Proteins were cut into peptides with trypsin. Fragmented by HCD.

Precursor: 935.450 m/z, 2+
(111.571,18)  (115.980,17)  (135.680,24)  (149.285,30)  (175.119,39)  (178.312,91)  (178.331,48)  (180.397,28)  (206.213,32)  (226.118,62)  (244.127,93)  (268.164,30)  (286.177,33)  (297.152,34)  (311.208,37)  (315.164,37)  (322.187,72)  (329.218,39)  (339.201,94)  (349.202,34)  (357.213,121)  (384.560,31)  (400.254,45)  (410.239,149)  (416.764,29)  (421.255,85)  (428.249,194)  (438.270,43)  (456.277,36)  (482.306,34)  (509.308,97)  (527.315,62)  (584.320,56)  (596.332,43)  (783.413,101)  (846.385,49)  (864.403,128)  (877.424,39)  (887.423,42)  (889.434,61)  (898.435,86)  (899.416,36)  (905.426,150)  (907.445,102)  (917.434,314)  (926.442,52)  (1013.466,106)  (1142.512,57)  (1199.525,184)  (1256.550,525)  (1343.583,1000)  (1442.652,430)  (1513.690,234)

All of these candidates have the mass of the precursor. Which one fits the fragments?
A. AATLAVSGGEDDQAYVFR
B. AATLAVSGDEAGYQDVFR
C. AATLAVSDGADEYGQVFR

Chosen: A (AATLAVSGGEDDQAYVFR). Looking at matched b and y ions, we get 17 for A, 13 for B and 14 for C.

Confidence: 99%
Explained peaks:
y(12) 1343.583
y(11) 1256.550
y(13) 1442.652
y(14) 1513.690
b(5) 428.249
y(10) 1199.525
b(5)-H2O 410.239
b(4) 357.213
y(8) 1013.466
y(6) 783.413
b(6)-H2O 509.308
b(4)-H2O 339.201
b(3) 244.127
y(7) 898.435
y(3) 421.255
y(2) 322.187
b(3)-H2O 226.118
b(6) 527.315
y(9) 1142.512
y(4) 584.320
p-H2O++ 926.442
a(5) 400.254
b(7)-H2O 596.332
y(1) 175.119
a(4) 329.218
int(AVSG) 315.164
int(ATL) 286.177
int(ATL-H2O) 268.164